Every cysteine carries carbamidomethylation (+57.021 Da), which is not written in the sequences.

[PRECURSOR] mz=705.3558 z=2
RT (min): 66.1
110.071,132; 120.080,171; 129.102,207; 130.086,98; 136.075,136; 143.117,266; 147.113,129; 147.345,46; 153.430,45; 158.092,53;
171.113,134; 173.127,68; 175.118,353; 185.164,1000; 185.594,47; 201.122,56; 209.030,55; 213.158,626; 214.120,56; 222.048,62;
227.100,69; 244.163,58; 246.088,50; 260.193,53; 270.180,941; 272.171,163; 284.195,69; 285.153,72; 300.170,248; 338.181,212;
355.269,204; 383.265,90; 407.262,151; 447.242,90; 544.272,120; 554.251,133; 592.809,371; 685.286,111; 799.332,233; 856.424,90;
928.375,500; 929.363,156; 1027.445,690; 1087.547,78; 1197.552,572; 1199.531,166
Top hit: VLGIVENMSEYR - 99%
PTMs: none | Mass error: -3.5 ppm | Matched intensity: 68% | From protein: Iron-sulfur cluster carrier protein (NITMOv2_0339, A0A0K2G844) | Observed mass: 1408.697 Da | Residues whose order the peaks leave open: V1-L2, S9-E10
Identified fragments:
110.071,132 = n/a; 120.080,171 = n/a; 129.102,207 = n/a; 130.086,98 = n/a; 136.075,136 = immonium Y; 143.117,266 = internal-LG-CO; 147.113,129 = n/a; 147.345,46 = n/a; 153.430,45 = n/a; 158.092,53 = y1-NH3;
171.113,134 = internal-LG; 173.127,68 = n/a; 175.118,353 = y1; 185.164,1000 = a2; 185.594,47 = n/a; 201.122,56 = n/a; 209.030,55 = n/a; 213.158,626 = b2; 214.120,56 = n/a; 222.048,62 = n/a;
227.100,69 = n/a; 244.163,58 = n/a; 246.088,50 = internal-NM; 260.193,53 = n/a; 270.180,941 = b3; 272.171,163 = n/a; 284.195,69 = internal-LGI; 285.153,72 = n/a; 300.170,248 = n/a; 338.181,212 = y2;
355.269,204 = a4; 383.265,90 = b4; 407.262,151 = n/a; 447.242,90 = n/a; 544.272,120 = n/a; 554.251,133 = y4; 592.809,371 = n/a; 685.286,111 = y5; 799.332,233 = y6; 856.424,90 = n/a;
928.375,500 = y7; 929.363,156 = n/a; 1027.445,690 = y8; 1087.547,78 = n/a; 1197.552,572 = y10; 1199.531,166 = n/a

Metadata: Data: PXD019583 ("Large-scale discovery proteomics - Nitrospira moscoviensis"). The sample analysed here came from Nitrospira moscoviensis. Recorded for this sample: run type: fraction series; strain: M-1; genome: NZ_CP011801.1; material: cells; medium: NOB mineral salts medium with nitrite; setting: membrane bioreactor, steady state; extract: soluble protein fraction, high pH reversed-phase fractionated; fraction: high pH fraction 8. Digested with trypsin. The peptides were measured on Q Exactive.